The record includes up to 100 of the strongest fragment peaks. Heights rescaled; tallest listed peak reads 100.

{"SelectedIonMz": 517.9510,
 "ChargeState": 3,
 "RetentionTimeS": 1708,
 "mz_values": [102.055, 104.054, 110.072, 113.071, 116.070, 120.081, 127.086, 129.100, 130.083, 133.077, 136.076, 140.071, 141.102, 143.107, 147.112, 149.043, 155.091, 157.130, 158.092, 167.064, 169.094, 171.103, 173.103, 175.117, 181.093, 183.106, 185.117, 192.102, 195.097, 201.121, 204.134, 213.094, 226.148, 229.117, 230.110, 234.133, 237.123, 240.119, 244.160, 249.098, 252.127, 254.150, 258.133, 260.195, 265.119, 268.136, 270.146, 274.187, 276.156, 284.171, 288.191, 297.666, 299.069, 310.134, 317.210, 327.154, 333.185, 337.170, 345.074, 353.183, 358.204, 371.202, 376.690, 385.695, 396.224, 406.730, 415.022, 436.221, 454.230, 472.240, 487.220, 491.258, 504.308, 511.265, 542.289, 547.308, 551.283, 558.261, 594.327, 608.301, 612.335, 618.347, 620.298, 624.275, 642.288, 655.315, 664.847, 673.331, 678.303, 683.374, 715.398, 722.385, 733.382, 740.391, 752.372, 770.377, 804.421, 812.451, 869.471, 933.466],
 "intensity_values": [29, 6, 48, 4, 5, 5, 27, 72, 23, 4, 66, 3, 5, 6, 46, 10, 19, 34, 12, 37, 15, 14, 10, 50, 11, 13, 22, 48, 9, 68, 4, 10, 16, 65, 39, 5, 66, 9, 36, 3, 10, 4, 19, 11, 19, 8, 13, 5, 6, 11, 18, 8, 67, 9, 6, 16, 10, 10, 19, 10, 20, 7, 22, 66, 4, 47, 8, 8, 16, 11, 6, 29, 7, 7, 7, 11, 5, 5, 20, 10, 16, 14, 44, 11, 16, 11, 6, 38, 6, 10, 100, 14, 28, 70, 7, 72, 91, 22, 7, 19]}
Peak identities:
y1	147.112
b6-H2O^2	297.666
b7-H2O^2	333.185
y7^2	358.204
b4-H2O	396.224
y8^2	406.730
y5	547.308
b6-H2O	594.327
b6	612.335
y6	618.347
b7	683.374
y7	715.398
b8-H2O	722.385
b8	740.391
y8	812.451
y9	869.471
Rank 1: KPTSPTAGPPATTTPK (0.90)
Mods: none
Elemental formula: C68H114N18O23
Bond coverage: 7 of 15
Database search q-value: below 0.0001
Source protein: Microtubule-associated protein (MAP4, A0A8V1A3F3)
Protein's organism: Gallus gallus
Precursor neutral mass: 1550.831 Da
Residues the ladder does not order: K1-T6, T12-P15

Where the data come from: Sample from Gallus gallus. Spleen homogenized in SDS buffer, FASP digestion with trypsin/LysC after TCEP reduction and MMTS alkylation; nanoAcquity UPLC RP-18 160 min gradient, Q Exactive, data-dependent top-12 MS/MS, label-free quantification. Sample details: strain: specific-pathogen-free White Leghorn; material: spleen; time: 4 days post-infection. The proteins underwent trypsin digestion. MS used: Q Exactive.